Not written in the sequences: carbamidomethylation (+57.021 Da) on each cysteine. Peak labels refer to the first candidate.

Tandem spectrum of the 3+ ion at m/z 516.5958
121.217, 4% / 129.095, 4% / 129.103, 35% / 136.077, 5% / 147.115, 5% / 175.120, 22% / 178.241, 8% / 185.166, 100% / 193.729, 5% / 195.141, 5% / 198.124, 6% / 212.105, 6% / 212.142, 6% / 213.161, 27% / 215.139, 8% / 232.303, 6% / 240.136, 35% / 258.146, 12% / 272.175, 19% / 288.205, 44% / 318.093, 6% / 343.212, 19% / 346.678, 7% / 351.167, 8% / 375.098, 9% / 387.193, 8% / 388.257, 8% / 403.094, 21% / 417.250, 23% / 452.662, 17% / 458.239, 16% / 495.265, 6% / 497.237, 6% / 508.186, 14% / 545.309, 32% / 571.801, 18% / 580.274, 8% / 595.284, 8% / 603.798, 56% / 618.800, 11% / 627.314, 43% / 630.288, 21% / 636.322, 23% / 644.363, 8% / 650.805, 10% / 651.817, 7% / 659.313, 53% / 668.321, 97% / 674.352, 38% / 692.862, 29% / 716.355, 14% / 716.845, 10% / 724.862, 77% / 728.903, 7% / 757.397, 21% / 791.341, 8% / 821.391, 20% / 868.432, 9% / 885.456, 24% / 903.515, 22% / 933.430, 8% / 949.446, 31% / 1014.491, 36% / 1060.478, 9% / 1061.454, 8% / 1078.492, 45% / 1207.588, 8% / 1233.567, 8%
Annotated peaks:
175.120 → y1 +R
288.205 → y2 +L
417.250 → y3 +E
545.309 → y4 +Q
674.352 → y5 +E
821.391 → y6 +M(+15.99)
949.446 → y7 +Q
1078.492 → y8 +E
603.798 → y9 2+ +K
668.321 → y10 2+ +E
724.862 → y11 2+ +L
213.161 → b2 +VL
885.456 → y7-CH4SO
1014.491 → y8-CH4SO
1060.478 → y8-H2O
571.801 → y9-CH4SO 2+
595.284 → y9-NH3 2+
636.322 → y10-CH4SO 2+
659.313 → y10-H2O 2+
692.862 → y11-CH4SO 2+
716.355 → y11-NH3 2+
185.166 → a2
495.265 → parent-CH4SO 3+
240.136 → int. EK-H2O
258.146 → int. EK
387.193 → int. EKE
First choice: VLEKEQM(+15.99)EQELR
ID confidence: 99%
PTMs: oxidation on M7 | Chemical formula: C64H110N18O24S | Error: -0.3 ppm | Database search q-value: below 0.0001 | Neutral mass: 1546.766 Da | Order taken from the database: none

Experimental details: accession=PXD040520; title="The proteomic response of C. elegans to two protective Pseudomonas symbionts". Sample from Caenorhabditis elegans. About 1,500 worms per replicate were lysed with SDS/guanidinium buffer, sonicated with glass beads, reduced, alkylated and digested by SP3. Label-free DDA HCD nanoLC-MS/MS used a 2 h gradient on a 50 cm C18 column with an Orbitrap Fusion Lumos. Digestion of the proteins employed trypsin. Fragmentation by HCD; spectra measured on Orbitrap Fusion Lumos.